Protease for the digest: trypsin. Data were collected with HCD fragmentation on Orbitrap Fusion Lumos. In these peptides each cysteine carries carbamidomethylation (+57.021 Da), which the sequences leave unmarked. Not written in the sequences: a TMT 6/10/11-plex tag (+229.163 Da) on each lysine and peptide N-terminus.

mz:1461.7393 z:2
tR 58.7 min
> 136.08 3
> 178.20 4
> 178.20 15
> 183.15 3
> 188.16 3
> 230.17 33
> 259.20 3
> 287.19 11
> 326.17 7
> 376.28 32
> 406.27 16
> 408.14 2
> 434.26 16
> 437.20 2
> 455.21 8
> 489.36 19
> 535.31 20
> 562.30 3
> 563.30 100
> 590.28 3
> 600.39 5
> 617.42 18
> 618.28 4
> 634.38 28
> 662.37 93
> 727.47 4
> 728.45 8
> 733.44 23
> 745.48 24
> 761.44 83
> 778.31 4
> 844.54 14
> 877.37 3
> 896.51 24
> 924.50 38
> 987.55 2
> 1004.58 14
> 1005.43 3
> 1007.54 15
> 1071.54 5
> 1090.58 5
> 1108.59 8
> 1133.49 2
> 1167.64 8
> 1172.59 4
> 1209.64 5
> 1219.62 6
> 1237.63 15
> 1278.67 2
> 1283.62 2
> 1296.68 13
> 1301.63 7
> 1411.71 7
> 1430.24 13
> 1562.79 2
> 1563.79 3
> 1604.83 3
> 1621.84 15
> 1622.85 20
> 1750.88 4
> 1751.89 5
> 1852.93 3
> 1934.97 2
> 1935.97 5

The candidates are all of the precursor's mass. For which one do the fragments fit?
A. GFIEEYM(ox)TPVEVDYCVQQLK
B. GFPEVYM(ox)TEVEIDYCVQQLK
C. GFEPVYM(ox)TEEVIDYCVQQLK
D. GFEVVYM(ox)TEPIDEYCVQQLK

Best fit: D
In terms of matched b and y ions, the counts are 9 for A, 9 for B, 10 for C and 20 for D.

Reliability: secure
Ion assignments: 563.30 -> b3 | 662.37 -> b4 | 761.44 -> b5 | 924.50 -> b6 | 230.17 -> intact tag | 376.28 -> y1 | 634.38 -> a4 | 896.51 -> a6 | 745.48 -> y4 | 733.44 -> a5 | 535.31 -> a3 | 1622.85 -> y11 isotope | 489.36 -> y2 | 617.42 -> y3 | 434.26 -> b2 | 406.27 -> a2 | 1237.63 -> b9-CH4SO | 1621.84 -> y11 | 1007.54 -> b7-CH4SO | 1004.58 -> y6 | 844.54 -> y5 | 1296.68 -> y8 | 287.19 -> b1 | 1167.64 -> y7 | 455.21 -> int(EPID) | 728.45 -> y4-NH3 | 1108.59 -> b8-CH4SO | 1411.71 -> y9 | 326.17 -> int(PID) | 1301.63 -> b9 | 1071.54 -> b7 | 1751.89 -> y12 isotope | 600.39 -> y3-NH3 | 618.28 -> int(PIDEY) | 778.31 -> int(PIDEYC) | 1172.59 -> b8 | 1750.88 -> y12 | 727.47 -> y4-H2O | 1563.79 -> b12-CH4SO isotope | 259.20 -> a1 | 136.08 -> imm(Y) | 1604.83 -> y11-NH3 | 1278.67 -> y8-H2O | 987.55 -> y6-NH3 | 1283.62 -> b9-H2O | 1562.79 -> b12-CH4SO | 1934.97 -> y14-CH4SO | 408.14 -> int(DEY)